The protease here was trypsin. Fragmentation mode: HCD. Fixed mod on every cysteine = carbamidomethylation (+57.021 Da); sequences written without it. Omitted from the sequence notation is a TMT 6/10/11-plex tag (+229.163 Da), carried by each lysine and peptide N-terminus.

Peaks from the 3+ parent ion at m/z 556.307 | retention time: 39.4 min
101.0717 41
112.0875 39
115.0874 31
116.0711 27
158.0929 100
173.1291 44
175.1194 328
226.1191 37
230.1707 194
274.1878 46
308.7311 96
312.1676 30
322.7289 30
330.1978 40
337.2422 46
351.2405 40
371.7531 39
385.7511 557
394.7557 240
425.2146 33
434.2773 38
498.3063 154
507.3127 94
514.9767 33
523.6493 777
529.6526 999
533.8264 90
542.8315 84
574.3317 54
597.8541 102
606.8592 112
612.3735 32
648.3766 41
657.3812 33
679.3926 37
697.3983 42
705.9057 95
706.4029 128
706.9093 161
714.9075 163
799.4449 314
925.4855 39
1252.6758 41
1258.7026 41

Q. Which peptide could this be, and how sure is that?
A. GKGS(ph)PQAQTVR
Match confidence: secure

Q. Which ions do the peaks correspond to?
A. 101.0717: immonium Q | 112.0875: immonium R-17 | 158.0929: y1-17 | 175.1194: y1 | 226.1191: internal PQ | 230.1707: tag ion | 274.1878: y2 | 322.7289: b2(2+) | 351.2405: b3(2+) | 385.7511: b4-98(2+) | 425.2146: internal PQAQ | 434.2773: b5-98(2+) | 498.3063: b6-98(2+) | 523.6493: p-98(3+) | 533.8264: b7-98(2+) | 574.3317: y5 | 597.8541: b8-98(2+) | 648.3766: b9-98(2+) | 799.4449: y7 | 925.4855: y9-98

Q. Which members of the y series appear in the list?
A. y1, y2, y5 and y7.